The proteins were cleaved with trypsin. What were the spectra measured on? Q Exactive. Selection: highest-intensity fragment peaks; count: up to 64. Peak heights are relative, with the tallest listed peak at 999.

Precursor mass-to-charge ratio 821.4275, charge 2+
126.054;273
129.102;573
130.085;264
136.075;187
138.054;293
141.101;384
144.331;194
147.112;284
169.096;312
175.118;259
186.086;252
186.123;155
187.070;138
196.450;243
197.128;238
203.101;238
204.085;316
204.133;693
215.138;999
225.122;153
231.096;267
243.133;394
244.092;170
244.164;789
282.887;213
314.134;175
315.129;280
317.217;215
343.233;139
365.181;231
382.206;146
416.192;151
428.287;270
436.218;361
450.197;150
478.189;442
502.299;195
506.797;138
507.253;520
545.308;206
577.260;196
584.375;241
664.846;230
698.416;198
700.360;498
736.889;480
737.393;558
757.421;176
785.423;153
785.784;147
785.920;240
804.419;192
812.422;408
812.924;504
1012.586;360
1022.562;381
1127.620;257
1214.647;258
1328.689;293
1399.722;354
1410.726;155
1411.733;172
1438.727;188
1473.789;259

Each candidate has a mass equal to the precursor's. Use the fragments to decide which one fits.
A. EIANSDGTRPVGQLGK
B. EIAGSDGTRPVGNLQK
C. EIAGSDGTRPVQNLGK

It's A: EIANSDGTRPVGQLGK. Matched b and y ions stand at 15 for A, 9 for B and 11 for C.

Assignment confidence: near certain
Interpreted peaks:
129.10 y1-H2O
130.09 y1-NH3
147.11 y1
186.12 y2-H2O
204.13 y2
215.14 a2
225.12 b2-H2O
243.13 b2
317.22 y3
382.21 internal PVGQ
502.30 y5
506.80 y10^2
664.85 y13^2
698.42 y7
700.36 y14^2
812.42 precursor-H2O^2
812.92 precursor-NH3^2
1012.59 y10
1127.62 y11
1214.65 y12
1328.69 y13
1399.72 y14
1410.73 a14
1411.73 a14 iso1
1438.73 b14